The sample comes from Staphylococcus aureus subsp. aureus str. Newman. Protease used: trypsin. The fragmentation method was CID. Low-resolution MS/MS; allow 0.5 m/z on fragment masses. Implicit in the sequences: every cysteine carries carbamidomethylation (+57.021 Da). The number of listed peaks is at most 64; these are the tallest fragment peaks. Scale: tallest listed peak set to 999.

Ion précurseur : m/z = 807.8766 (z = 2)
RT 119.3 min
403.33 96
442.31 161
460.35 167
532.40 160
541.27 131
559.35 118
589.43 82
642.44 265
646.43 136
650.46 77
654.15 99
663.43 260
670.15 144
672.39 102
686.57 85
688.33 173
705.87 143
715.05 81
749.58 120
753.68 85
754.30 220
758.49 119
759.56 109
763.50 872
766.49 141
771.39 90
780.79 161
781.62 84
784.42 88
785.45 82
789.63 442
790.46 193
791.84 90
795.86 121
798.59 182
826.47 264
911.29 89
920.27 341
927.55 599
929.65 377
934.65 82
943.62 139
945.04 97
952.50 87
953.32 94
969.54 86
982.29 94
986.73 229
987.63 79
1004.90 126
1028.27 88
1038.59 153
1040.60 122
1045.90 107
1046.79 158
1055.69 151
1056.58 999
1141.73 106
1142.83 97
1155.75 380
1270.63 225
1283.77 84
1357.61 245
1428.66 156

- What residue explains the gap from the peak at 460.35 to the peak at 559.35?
  They sit 99.00 apart, and that matches valine (V) (residue mass 99.07).

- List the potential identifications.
  1) VSASDVETYMETFK[Label:13C(6)15N(2)] | firm, 99%

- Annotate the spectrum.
  403.33 [y3]; 442.31 [b5-H2O]; 460.35 [b5]; 532.40 [y4]; 541.27 [b6-H2O]; 559.35 [b6]; 646.43 [y5-NH3]; 663.43 [y5]; 688.33 [b7]; 715.05 [y12++]; 758.49 [y13++]; 771.39 [b8-H2O]; 789.63 [b8]; 790.46 [b8 isotope]; 826.47 [y6]; 927.55 [y7]; 952.50 [b9]; 1038.59 [y8-H2O]; 1056.58 [y8]; 1155.75 [y9]; 1270.63 [y10]; 1357.61 [y11]; 1428.66 [y12]